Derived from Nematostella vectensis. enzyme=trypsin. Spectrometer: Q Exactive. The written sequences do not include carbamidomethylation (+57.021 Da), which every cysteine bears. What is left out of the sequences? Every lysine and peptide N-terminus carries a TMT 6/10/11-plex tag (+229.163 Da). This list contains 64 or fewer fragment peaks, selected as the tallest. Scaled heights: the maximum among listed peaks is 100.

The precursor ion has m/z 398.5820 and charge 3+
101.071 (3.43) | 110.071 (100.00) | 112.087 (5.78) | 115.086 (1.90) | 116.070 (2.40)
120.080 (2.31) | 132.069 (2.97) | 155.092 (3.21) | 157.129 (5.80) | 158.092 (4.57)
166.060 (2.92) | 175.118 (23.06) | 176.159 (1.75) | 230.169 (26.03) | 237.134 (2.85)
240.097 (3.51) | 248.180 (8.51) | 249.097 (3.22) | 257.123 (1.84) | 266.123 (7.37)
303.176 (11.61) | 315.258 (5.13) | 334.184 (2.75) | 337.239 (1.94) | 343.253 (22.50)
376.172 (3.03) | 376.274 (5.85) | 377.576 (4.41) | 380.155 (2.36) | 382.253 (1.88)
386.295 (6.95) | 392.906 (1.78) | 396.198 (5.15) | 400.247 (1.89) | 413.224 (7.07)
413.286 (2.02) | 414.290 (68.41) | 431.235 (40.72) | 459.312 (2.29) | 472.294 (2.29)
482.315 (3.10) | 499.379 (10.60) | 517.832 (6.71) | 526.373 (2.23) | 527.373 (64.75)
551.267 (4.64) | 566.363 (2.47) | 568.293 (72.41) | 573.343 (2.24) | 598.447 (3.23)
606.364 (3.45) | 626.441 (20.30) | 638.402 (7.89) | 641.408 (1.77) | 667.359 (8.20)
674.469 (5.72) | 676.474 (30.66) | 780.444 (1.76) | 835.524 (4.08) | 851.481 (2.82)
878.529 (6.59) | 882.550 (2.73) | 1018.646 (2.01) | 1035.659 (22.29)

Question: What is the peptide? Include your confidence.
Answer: LALVHQQR - very high, 99%

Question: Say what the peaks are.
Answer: {"175.12": "y1", "303.18": "y2", "431.24": "y3", "568.29": "y4", "667.36": "y5", "334.18": "y5++", "780.44": "y6", "851.48": "y7", "343.25": "b1", "414.29": "b2", "527.37": "b3", "626.44": "b4", "382.25": "b5++", "158.09": "y1-NH3", "413.22": "y3-H2O", "551.27": "y4-NH3", "315.26": "a1", "386.30": "a2", "499.38": "a3", "598.45": "a4", "392.91": "precursor-NH3+++", "237.13": "internal VH", "257.12": "internal QQ", "266.12": "internal HQ", "101.07": "imm(Q)", "110.07": "imm(H)", "112.09": "imm(R-NH3)", "230.17": "tag ion"}